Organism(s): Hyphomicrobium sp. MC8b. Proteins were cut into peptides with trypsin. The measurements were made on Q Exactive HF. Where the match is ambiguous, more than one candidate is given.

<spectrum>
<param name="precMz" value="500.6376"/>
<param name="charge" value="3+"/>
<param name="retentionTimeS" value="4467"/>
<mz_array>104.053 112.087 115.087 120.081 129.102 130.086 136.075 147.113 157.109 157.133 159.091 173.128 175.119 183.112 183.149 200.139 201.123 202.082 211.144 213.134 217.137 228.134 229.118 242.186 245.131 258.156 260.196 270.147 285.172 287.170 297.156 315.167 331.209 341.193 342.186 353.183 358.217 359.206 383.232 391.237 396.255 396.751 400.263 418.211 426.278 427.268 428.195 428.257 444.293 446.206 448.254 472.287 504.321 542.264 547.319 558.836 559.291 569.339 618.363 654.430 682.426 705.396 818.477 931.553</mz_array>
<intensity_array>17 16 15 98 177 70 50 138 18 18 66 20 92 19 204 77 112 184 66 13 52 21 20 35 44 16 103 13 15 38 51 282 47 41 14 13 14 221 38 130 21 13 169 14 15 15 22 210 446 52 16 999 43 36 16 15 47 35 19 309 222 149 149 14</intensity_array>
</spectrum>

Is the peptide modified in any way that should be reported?
No reportable modification.

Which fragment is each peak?
y1+ (147.113), y2+ (260.196), y3+ (391.237), y4+ (504.321), y5+ (618.363), y6+ (705.396), y7+ (818.477), b2+ (258.156), b3+ (359.206), b4+ (472.287), b5+ (569.339), b5++ (285.172), b6+ (682.426), y1-H2O+ (129.102), y1-NH3+ (130.086), y2-H2O+ (242.186), b3-H2O+ (341.193), b4-NH3++ (228.134), a3+ (331.209), a4+ (444.293), a6+ (654.430), int(LS-CO) (173.128), int(LS-H2O) (183.112), int(IP-CO) (183.149), int(LS) (201.123), int(SN) (202.082), int(IP) (211.144), int(IM-CO) (217.137), int(IM) (245.131), int(LSN-H2O) (297.156), int(LSN) (315.167), int(IML) (358.217), int(SNIM) (446.206), immonium M (104.053), immonium R-NH3 (112.087)

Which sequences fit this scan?
RTTIPILSNIMLK
Reliability: high, 99%

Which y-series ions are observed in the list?
y1, y2, y3, y4, y5, y6 and y7.

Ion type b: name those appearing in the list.
b2, b3, b4, b5 and b6.

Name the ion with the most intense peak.
m/z 472.287 corresponds to b4+, i.e. the first 4 residues (RTTI), charge 1+.

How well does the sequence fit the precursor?
The deviation from the calculated m/z of 500.6374 is +0.3 ppm.